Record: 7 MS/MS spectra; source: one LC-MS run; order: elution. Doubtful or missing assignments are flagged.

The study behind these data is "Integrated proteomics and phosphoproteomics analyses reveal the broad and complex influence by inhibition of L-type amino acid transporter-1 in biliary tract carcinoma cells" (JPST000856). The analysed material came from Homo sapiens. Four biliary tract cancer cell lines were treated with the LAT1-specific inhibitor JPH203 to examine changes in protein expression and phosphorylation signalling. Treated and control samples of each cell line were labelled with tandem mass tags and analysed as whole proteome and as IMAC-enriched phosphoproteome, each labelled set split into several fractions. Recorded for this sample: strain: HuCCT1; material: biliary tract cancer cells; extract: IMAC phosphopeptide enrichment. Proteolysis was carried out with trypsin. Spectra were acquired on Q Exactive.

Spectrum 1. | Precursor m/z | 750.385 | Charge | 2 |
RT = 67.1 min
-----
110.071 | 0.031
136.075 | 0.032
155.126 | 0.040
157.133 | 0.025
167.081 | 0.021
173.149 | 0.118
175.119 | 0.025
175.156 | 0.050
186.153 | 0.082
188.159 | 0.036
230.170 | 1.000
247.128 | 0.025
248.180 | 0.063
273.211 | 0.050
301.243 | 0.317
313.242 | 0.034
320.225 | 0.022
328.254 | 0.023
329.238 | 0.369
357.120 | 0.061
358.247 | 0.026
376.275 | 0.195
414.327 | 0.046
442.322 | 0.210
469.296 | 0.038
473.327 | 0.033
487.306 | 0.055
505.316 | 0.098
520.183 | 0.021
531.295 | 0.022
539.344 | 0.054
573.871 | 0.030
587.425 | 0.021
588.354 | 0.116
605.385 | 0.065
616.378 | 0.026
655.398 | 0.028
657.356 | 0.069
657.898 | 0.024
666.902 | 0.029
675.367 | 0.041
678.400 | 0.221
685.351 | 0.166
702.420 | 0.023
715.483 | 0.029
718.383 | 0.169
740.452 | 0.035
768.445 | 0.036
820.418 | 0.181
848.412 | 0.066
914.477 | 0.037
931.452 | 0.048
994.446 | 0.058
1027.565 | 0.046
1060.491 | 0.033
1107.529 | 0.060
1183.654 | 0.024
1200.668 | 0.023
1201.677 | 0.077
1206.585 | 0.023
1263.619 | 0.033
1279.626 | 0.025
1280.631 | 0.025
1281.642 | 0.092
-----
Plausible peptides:
* (+229.16)-VLY(+79.97)YM(+15.99)EK(+229.16) - 0.60
* (+229.16)-VLYY(+79.97)M(+15.99)EK(+229.16) - 0.35
Measured neutral mass: 1498.755 Da
Identified fragments (first sequence):
-----
110.071 | 0.031 n/a
136.075 | 0.032 immonium Y
155.126 | 0.040 n/a
157.133 | 0.025 n/a
167.081 | 0.021 n/a
173.149 | 0.118 n/a
175.119 | 0.025 n/a
175.156 | 0.050 n/a
186.153 | 0.082 n/a
188.159 | 0.036 n/a
230.170 | 1.000 intact tag
247.128 | 0.025 n/a
248.180 | 0.063 n/a
273.211 | 0.050 n/a
301.243 | 0.317 a1
313.242 | 0.034 n/a
320.225 | 0.022 n/a
328.254 | 0.023 n/a
329.238 | 0.369 b1
357.120 | 0.061 n/a
358.247 | 0.026 n/a
376.275 | 0.195 y1
414.327 | 0.046 a2
442.322 | 0.210 b2
469.296 | 0.038 n/a
473.327 | 0.033 n/a
487.306 | 0.055 y2-H2O
505.316 | 0.098 y2
520.183 | 0.021 internal LY(+79.97)Y
531.295 | 0.022 n/a
539.344 | 0.054 n/a
573.871 | 0.030 n/a
587.425 | 0.021 n/a
588.354 | 0.116 y3-CH4SO
605.385 | 0.065 n/a
616.378 | 0.026 n/a
655.398 | 0.028 n/a
657.356 | 0.069 a3
657.898 | 0.024 n/a
666.902 | 0.029 n/a
675.367 | 0.041 n/a
678.400 | 0.221 n/a
685.351 | 0.166 b3
702.420 | 0.023 n/a
715.483 | 0.029 n/a
718.383 | 0.169 p-CH4SO++
740.452 | 0.035 n/a
768.445 | 0.036 n/a
820.418 | 0.181 a4
848.412 | 0.066 b4
914.477 | 0.037 n/a
931.452 | 0.048 b5-CH4SO
994.446 | 0.058 y5-CH4SO
1027.565 | 0.046 n/a
1060.491 | 0.033 b6-CH4SO
1107.529 | 0.060 y6-CH4SO
1183.654 | 0.024 n/a
1200.668 | 0.023 n/a
1201.677 | 0.077 n/a
1206.585 | 0.023 n/a
1263.619 | 0.033 n/a
1279.626 | 0.025 n/a
1280.631 | 0.025 n/a
1281.642 | 0.092 n/a
-----

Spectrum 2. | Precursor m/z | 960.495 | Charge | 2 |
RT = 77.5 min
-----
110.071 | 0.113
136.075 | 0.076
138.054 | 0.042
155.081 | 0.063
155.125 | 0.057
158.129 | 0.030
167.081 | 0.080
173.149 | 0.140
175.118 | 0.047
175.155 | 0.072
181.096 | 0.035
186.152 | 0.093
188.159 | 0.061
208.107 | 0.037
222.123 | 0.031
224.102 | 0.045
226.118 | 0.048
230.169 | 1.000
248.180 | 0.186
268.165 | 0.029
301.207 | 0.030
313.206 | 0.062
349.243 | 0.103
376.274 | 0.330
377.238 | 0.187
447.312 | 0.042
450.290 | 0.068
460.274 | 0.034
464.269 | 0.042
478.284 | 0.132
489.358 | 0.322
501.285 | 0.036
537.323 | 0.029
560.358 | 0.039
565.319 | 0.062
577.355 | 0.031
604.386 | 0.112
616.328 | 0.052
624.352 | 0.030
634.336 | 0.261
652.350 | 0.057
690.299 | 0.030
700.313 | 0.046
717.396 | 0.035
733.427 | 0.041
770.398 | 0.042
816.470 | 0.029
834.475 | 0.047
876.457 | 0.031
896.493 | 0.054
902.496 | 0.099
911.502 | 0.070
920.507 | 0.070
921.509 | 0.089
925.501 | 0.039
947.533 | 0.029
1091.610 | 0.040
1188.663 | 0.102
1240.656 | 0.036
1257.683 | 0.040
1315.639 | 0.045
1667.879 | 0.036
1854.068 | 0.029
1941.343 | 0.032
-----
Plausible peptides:
* (+229.16)-FTSS(+79.97)PGLSTEDLK(+229.16) - 0.99
Intensity explained: 57% | Bonds covered: 11 of 12 | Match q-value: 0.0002 | Measured neutral mass: 1918.975 Da
Identified fragments:
-----
110.071 | 0.113 n/a
136.075 | 0.076 n/a
138.054 | 0.042 n/a
155.081 | 0.063 n/a
155.125 | 0.057 n/a
158.129 | 0.030 n/a
167.081 | 0.080 n/a
173.149 | 0.140 n/a
175.118 | 0.047 n/a
175.155 | 0.072 n/a
181.096 | 0.035 n/a
186.152 | 0.093 n/a
188.159 | 0.061 n/a
208.107 | 0.037 n/a
222.123 | 0.031 n/a
224.102 | 0.045 n/a
226.118 | 0.048 n/a
230.169 | 1.000 intact tag
248.180 | 0.186 n/a
268.165 | 0.029 internal PGL
301.207 | 0.030 n/a
313.206 | 0.062 n/a
349.243 | 0.103 a1
376.274 | 0.330 y1
377.238 | 0.187 b1
447.312 | 0.042 n/a
450.290 | 0.068 a2
460.274 | 0.034 b2-H2O
464.269 | 0.042 n/a
478.284 | 0.132 b2
489.358 | 0.322 y2
501.285 | 0.036 n/a
537.323 | 0.029 a3
560.358 | 0.039 n/a
565.319 | 0.062 b3
577.355 | 0.031 n/a
604.386 | 0.112 y3
616.328 | 0.052 n/a
624.352 | 0.030 n/a
634.336 | 0.261 b4-H3PO4
652.350 | 0.057 n/a
690.299 | 0.030 n/a
700.313 | 0.046 n/a
717.396 | 0.035 n/a
733.427 | 0.041 y4
770.398 | 0.042 n/a
816.470 | 0.029 y5-H2O
834.475 | 0.047 y5
876.457 | 0.031 n/a
896.493 | 0.054 n/a
902.496 | 0.099 n/a
911.502 | 0.070 p-H3PO4++
920.507 | 0.070 n/a
921.509 | 0.089 y6
925.501 | 0.039 n/a
947.533 | 0.029 n/a
1091.610 | 0.040 y8
1188.663 | 0.102 y9
1240.656 | 0.036 n/a
1257.683 | 0.040 y10-H3PO4
1315.639 | 0.045 n/a
1667.879 | 0.036 n/a
1854.068 | 0.029 n/a
1941.343 | 0.032 n/a
-----

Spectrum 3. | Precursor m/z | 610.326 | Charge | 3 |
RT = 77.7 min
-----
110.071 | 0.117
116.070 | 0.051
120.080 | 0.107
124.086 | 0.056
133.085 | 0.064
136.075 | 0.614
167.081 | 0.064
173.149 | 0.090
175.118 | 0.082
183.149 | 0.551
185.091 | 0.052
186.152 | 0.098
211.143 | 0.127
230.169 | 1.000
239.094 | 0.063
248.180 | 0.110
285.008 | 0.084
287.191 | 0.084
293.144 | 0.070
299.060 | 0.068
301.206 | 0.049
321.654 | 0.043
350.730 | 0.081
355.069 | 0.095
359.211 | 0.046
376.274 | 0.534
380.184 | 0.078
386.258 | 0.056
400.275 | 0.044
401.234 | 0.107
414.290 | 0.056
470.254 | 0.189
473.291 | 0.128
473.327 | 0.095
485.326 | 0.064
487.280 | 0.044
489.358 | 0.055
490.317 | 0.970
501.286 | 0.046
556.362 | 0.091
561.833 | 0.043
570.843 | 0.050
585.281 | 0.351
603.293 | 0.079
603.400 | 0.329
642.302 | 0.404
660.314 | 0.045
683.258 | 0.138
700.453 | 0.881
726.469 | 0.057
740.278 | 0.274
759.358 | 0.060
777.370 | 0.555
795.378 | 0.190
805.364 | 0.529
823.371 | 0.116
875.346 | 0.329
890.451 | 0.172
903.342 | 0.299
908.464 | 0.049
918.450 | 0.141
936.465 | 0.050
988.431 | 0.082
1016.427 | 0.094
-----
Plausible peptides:
* (+229.16)-GNS(+79.97)DGYIIPINK(+229.16) - 0.99
Intensity explained: 70% | Bonds covered: 10 of 11 | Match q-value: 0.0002 | Measured neutral mass: 1827.956 Da
Identified fragments:
-----
110.071 | 0.117 n/a
116.070 | 0.051 n/a
120.080 | 0.107 n/a
124.086 | 0.056 n/a
133.085 | 0.064 n/a
136.075 | 0.614 immonium Y
167.081 | 0.064 n/a
173.149 | 0.090 n/a
175.118 | 0.082 n/a
183.149 | 0.551 internal IP-CO
185.091 | 0.052 n/a
186.152 | 0.098 n/a
211.143 | 0.127 internal IP
230.169 | 1.000 intact tag
239.094 | 0.063 n/a
248.180 | 0.110 n/a
285.008 | 0.084 n/a
287.191 | 0.084 b1
293.144 | 0.070 n/a
299.060 | 0.068 n/a
301.206 | 0.049 n/a
321.654 | 0.043 n/a
350.730 | 0.081 y4++
355.069 | 0.095 n/a
359.211 | 0.046 n/a
376.274 | 0.534 y1
380.184 | 0.078 n/a
386.258 | 0.056 n/a
400.275 | 0.044 n/a
401.234 | 0.107 b2
414.290 | 0.056 n/a
470.254 | 0.189 b3-H3PO4
473.291 | 0.128 y2-NH3
473.327 | 0.095 n/a
485.326 | 0.064 n/a
487.280 | 0.044 n/a
489.358 | 0.055 n/a
490.317 | 0.970 y2
501.286 | 0.046 n/a
556.362 | 0.091 n/a
561.833 | 0.043 n/a
570.843 | 0.050 n/a
585.281 | 0.351 b4-H3PO4
603.293 | 0.079 n/a
603.400 | 0.329 y3
642.302 | 0.404 b5-H3PO4
660.314 | 0.045 n/a
683.258 | 0.138 b4
700.453 | 0.881 y4
726.469 | 0.057 n/a
740.278 | 0.274 b5
759.358 | 0.060 n/a
777.370 | 0.555 n/a
795.378 | 0.190 n/a
805.364 | 0.529 b6-H3PO4
823.371 | 0.116 n/a
875.346 | 0.329 a6
890.451 | 0.172 n/a
903.342 | 0.299 b6
908.464 | 0.049 n/a
918.450 | 0.141 b7-H3PO4
936.465 | 0.050 n/a
988.431 | 0.082 a7
1016.427 | 0.094 b7
-----

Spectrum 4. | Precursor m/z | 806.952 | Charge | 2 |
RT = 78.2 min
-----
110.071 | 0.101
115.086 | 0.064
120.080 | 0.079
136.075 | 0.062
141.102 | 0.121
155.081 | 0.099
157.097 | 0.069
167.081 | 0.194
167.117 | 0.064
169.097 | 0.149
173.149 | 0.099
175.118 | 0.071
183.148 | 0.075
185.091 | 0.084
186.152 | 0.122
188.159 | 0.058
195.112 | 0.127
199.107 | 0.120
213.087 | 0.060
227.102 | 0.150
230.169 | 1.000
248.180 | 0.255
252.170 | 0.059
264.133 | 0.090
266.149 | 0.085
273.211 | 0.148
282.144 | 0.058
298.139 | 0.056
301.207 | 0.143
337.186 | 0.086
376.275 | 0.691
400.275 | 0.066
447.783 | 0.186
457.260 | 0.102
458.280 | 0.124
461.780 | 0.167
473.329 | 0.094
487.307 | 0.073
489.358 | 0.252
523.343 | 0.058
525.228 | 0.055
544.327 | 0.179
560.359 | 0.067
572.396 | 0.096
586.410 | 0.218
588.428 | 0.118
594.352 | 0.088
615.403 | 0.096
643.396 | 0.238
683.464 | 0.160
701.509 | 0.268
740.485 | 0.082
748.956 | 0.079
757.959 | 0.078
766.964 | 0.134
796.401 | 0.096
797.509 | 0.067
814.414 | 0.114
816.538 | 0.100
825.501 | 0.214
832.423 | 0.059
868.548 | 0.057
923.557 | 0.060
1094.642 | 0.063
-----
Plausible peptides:
* (+229.16)-ASS(+79.97)LEDLVLK(+229.16) - 0.70
* (+229.16)-AS(+79.97)SLEDLVLK(+229.16) - 0.30
Measured neutral mass: 1611.889 Da
Identified fragments (first sequence):
-----
110.071 | 0.101 n/a
115.086 | 0.064 n/a
120.080 | 0.079 n/a
136.075 | 0.062 n/a
141.102 | 0.121 n/a
155.081 | 0.099 n/a
157.097 | 0.069 n/a
167.081 | 0.194 n/a
167.117 | 0.064 n/a
169.097 | 0.149 n/a
173.149 | 0.099 n/a
175.118 | 0.071 n/a
183.148 | 0.075 n/a
185.091 | 0.084 n/a
186.152 | 0.122 n/a
188.159 | 0.058 n/a
195.112 | 0.127 n/a
199.107 | 0.120 n/a
213.087 | 0.060 n/a
227.102 | 0.150 n/a
230.169 | 1.000 intact tag
248.180 | 0.255 n/a
252.170 | 0.059 n/a
264.133 | 0.090 n/a
266.149 | 0.085 n/a
273.211 | 0.148 a1
282.144 | 0.058 n/a
298.139 | 0.056 n/a
301.207 | 0.143 b1
337.186 | 0.086 n/a
376.275 | 0.691 y1
400.275 | 0.066 n/a
447.783 | 0.186 n/a
457.260 | 0.102 b3-H3PO4
458.280 | 0.124 n/a
461.780 | 0.167 n/a
473.329 | 0.094 n/a
487.307 | 0.073 n/a
489.358 | 0.252 y2
523.343 | 0.058 n/a
525.228 | 0.055 n/a
544.327 | 0.179 n/a
560.359 | 0.067 n/a
572.396 | 0.096 n/a
586.410 | 0.218 n/a
588.428 | 0.118 y3
594.352 | 0.088 n/a
615.403 | 0.096 n/a
643.396 | 0.238 n/a
683.464 | 0.160 n/a
701.509 | 0.268 y4
740.485 | 0.082 n/a
748.956 | 0.079 n/a
757.959 | 0.078 p-H3PO4++
766.964 | 0.134 n/a
796.401 | 0.096 n/a
797.509 | 0.067 n/a
814.414 | 0.114 b6-H3PO4
816.538 | 0.100 y5
825.501 | 0.214 n/a
832.423 | 0.059 n/a
868.548 | 0.057 n/a
923.557 | 0.060 n/a
1094.642 | 0.063 n/a
-----

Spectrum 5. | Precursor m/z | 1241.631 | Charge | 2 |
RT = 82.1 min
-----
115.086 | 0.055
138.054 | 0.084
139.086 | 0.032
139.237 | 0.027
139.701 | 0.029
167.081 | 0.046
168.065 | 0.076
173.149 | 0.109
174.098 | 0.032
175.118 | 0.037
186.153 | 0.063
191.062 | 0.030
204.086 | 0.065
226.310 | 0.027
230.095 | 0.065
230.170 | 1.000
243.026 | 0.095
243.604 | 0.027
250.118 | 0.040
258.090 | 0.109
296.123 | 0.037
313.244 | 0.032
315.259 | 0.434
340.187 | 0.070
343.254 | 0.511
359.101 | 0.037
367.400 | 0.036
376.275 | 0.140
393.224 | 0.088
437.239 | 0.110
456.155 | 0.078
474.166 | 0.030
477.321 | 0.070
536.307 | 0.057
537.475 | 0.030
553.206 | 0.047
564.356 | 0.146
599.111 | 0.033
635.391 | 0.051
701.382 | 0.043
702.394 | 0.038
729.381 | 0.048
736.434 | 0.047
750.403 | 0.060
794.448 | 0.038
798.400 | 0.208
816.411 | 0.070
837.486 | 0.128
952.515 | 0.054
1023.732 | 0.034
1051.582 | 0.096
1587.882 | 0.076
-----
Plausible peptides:
* (+229.16)-IPC(+57.02)ES(+79.97)PPLEVVDTTASTK(+229.16) - 0.99
Intensity explained: 64% | Bonds covered: 10 of 17 | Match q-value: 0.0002 | Measured neutral mass: 2481.247 Da
Identified fragments:
-----
115.086 | 0.055 n/a
138.054 | 0.084 n/a
139.086 | 0.032 n/a
139.237 | 0.027 n/a
139.701 | 0.029 n/a
167.081 | 0.046 n/a
168.065 | 0.076 n/a
173.149 | 0.109 n/a
174.098 | 0.032 n/a
175.118 | 0.037 n/a
186.153 | 0.063 n/a
191.062 | 0.030 n/a
204.086 | 0.065 n/a
226.310 | 0.027 n/a
230.095 | 0.065 n/a
230.170 | 1.000 intact tag
243.026 | 0.095 n/a
243.604 | 0.027 n/a
250.118 | 0.040 n/a
258.090 | 0.109 n/a
296.123 | 0.037 n/a
313.244 | 0.032 n/a
315.259 | 0.434 a1
340.187 | 0.070 internal PLE
343.254 | 0.511 b1
359.101 | 0.037 n/a
367.400 | 0.036 n/a
376.275 | 0.140 y1
393.224 | 0.088 n/a
437.239 | 0.110 internal PPLE
456.155 | 0.078 n/a
474.166 | 0.030 n/a
477.321 | 0.070 y2
536.307 | 0.057 internal PPLEV
537.475 | 0.030 n/a
553.206 | 0.047 n/a
564.356 | 0.146 y3
599.111 | 0.033 n/a
635.391 | 0.051 y4
701.382 | 0.043 a4
702.394 | 0.038 n/a
729.381 | 0.048 b4
736.434 | 0.047 y5
750.403 | 0.060 n/a
794.448 | 0.038 n/a
798.400 | 0.208 b5-H3PO4
816.411 | 0.070 n/a
837.486 | 0.128 y6
952.515 | 0.054 y7
1023.732 | 0.034 n/a
1051.582 | 0.096 y8
1587.882 | 0.076 n/a
-----

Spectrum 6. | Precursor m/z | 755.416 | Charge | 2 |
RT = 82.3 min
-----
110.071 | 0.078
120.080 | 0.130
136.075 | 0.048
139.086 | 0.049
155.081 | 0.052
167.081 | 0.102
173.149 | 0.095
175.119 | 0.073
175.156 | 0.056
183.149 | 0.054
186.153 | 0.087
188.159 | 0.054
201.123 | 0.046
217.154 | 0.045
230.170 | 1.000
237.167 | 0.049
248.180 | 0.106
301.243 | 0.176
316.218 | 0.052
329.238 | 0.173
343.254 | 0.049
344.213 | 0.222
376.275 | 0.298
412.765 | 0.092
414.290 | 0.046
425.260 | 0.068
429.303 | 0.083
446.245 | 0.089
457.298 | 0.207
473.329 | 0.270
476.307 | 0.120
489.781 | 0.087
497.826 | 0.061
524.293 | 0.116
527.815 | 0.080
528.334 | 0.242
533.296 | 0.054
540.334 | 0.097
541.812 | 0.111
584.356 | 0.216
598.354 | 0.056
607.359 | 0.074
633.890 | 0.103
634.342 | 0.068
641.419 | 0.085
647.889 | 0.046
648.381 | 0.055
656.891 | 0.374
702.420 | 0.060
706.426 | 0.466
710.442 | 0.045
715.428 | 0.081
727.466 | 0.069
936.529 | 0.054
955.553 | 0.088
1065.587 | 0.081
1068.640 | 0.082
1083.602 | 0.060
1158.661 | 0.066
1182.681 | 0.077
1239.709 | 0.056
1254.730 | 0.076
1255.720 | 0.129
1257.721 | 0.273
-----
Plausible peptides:
* (+229.16)-NLALS(+79.97)RESLVV - 0.80
* (+229.16)-NLALSRES(+79.97)LVV - 0.20
Measured neutral mass: 1508.817 Da
Identified fragments (first sequence):
-----
110.071 | 0.078 n/a
120.080 | 0.130 n/a
136.075 | 0.048 n/a
139.086 | 0.049 n/a
155.081 | 0.052 n/a
167.081 | 0.102 n/a
173.149 | 0.095 n/a
175.119 | 0.073 n/a
175.156 | 0.056 n/a
183.149 | 0.054 n/a
186.153 | 0.087 n/a
188.159 | 0.054 n/a
201.123 | 0.046 n/a
217.154 | 0.045 y2
230.170 | 1.000 intact tag
237.167 | 0.049 n/a
248.180 | 0.106 n/a
301.243 | 0.176 n/a
316.218 | 0.052 a1
329.238 | 0.173 n/a
343.254 | 0.049 n/a
344.213 | 0.222 b1
376.275 | 0.298 n/a
412.765 | 0.092 n/a
414.290 | 0.046 n/a
425.260 | 0.068 n/a
429.303 | 0.083 a2
446.245 | 0.089 n/a
457.298 | 0.207 b2
473.329 | 0.270 n/a
476.307 | 0.120 n/a
489.781 | 0.087 n/a
497.826 | 0.061 n/a
524.293 | 0.116 n/a
527.815 | 0.080 n/a
528.334 | 0.242 b3
533.296 | 0.054 n/a
540.334 | 0.097 n/a
541.812 | 0.111 b8-H3PO4++
584.356 | 0.216 n/a
598.354 | 0.056 b9-H3PO4++
607.359 | 0.074 n/a
633.890 | 0.103 n/a
634.342 | 0.068 n/a
641.419 | 0.085 b4
647.889 | 0.046 b10-H3PO4++
648.381 | 0.055 n/a
656.891 | 0.374 n/a
702.420 | 0.060 y6
706.426 | 0.466 p-H3PO4++
710.442 | 0.045 b5-H3PO4
715.428 | 0.081 n/a
727.466 | 0.069 n/a
936.529 | 0.054 n/a
955.553 | 0.088 y9-H3PO4
1065.587 | 0.081 n/a
1068.640 | 0.082 y10-H3PO4
1083.602 | 0.060 n/a
1158.661 | 0.066 n/a
1182.681 | 0.077 n/a
1239.709 | 0.056 n/a
1254.730 | 0.076 n/a
1255.720 | 0.129 n/a
1257.721 | 0.273 n/a
-----

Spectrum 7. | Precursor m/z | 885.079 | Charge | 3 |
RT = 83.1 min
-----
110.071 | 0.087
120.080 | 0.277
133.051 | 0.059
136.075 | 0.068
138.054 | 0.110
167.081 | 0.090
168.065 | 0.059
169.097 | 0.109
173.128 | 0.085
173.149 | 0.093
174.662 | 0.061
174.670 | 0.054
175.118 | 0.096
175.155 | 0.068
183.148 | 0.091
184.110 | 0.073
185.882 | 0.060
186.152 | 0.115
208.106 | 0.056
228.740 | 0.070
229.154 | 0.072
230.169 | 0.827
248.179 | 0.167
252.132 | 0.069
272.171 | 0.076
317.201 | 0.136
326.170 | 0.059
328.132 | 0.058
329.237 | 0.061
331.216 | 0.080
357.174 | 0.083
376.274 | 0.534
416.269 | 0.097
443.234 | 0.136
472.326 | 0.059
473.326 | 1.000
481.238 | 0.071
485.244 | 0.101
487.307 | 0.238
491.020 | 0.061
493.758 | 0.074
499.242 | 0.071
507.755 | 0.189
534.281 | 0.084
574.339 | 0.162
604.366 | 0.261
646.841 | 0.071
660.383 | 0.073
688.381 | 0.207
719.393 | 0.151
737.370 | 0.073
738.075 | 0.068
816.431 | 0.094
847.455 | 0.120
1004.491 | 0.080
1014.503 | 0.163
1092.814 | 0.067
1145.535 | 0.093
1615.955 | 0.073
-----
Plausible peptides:
* (+229.16)-SVASNQS(+79.97)EMEFSSLQDMPK(+229.16) - 0.99
Intensity explained: 57% | Bonds covered: 11 of 18 | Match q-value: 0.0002 | Measured neutral mass: 2652.215 Da
Identified fragments:
-----
110.071 | 0.087 n/a
120.080 | 0.277 immonium F
133.051 | 0.059 n/a
136.075 | 0.068 n/a
138.054 | 0.110 n/a
167.081 | 0.090 n/a
168.065 | 0.059 n/a
169.097 | 0.109 n/a
173.128 | 0.085 n/a
173.149 | 0.093 n/a
174.662 | 0.061 n/a
174.670 | 0.054 n/a
175.118 | 0.096 n/a
175.155 | 0.068 n/a
183.148 | 0.091 n/a
184.110 | 0.073 n/a
185.882 | 0.060 n/a
186.152 | 0.115 n/a
208.106 | 0.056 n/a
228.740 | 0.070 n/a
229.154 | 0.072 n/a
230.169 | 0.827 intact tag
248.179 | 0.167 n/a
252.132 | 0.069 n/a
272.171 | 0.076 n/a
317.201 | 0.136 b1
326.170 | 0.059 n/a
328.132 | 0.058 n/a
329.237 | 0.061 n/a
331.216 | 0.080 n/a
357.174 | 0.083 internal LQD
376.274 | 0.534 y1
416.269 | 0.097 b2
443.234 | 0.136 n/a
472.326 | 0.059 n/a
473.326 | 1.000 y2
481.238 | 0.071 n/a
485.244 | 0.101 n/a
487.307 | 0.238 b3
491.020 | 0.061 n/a
493.758 | 0.074 n/a
499.242 | 0.071 n/a
507.755 | 0.189 n/a
534.281 | 0.084 n/a
574.339 | 0.162 b4
604.366 | 0.261 y3
646.841 | 0.071 n/a
660.383 | 0.073 a5
688.381 | 0.207 b5
719.393 | 0.151 y4
737.370 | 0.073 n/a
738.075 | 0.068 n/a
816.431 | 0.094 b6
847.455 | 0.120 y5
1004.491 | 0.080 n/a
1014.503 | 0.163 b8-H3PO4
1092.814 | 0.067 n/a
1145.535 | 0.093 b9-H3PO4
1615.955 | 0.073 n/a
-----